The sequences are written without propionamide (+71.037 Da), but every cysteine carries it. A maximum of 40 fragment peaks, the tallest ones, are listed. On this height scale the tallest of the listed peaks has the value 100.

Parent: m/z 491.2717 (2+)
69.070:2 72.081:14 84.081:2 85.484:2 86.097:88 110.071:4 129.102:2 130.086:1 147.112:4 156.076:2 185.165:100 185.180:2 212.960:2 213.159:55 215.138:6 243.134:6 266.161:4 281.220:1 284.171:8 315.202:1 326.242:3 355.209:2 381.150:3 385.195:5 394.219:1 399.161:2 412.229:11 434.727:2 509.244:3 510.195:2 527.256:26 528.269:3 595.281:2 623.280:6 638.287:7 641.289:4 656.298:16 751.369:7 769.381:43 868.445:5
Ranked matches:
1) IVLEN[+0.9840]GAHK (99%)
Calculated mass: 980.5291 Da; Matched intensity: 93%; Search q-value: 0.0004; Protein match: Zeta-crystallin (CRYZ, O97764); Organism: Bos taurus
Fragment annotation: {"72.081": "immonium V", "84.081": "immonium K-NH3", "86.097": "immonium L/I", "110.071": "immonium H", "129.102": "y1-H2O", "130.086": "y1-NH3", "147.112": "y1", "185.165": "a2", "213.159": "b2", "215.138": "LE-CO internal", "243.134": "LE internal", "266.161": "y2-H2O", "284.171": "y2", "326.242": "b3", "355.209": "y3", "381.150": "N[+0.9840]GAH internal", "385.195": "y7^2", "394.219": "y4-H2O", "412.229": "y4", "434.727": "y8^2", "527.256": "y5", "638.287": "y6-H2O", "656.298": "y6", "751.369": "y7-H2O", "769.381": "y7", "868.445": "y8"}

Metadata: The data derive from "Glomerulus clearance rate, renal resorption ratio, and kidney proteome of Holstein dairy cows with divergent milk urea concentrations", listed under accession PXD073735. The sample comes from Bos taurus. Experimental condition: strain: German Holstein; material: kidney cortex and medulla; medium: total mixed ration, 15% crude protein. The protease used was trypsin. Spectrometer: Q Exactive HF.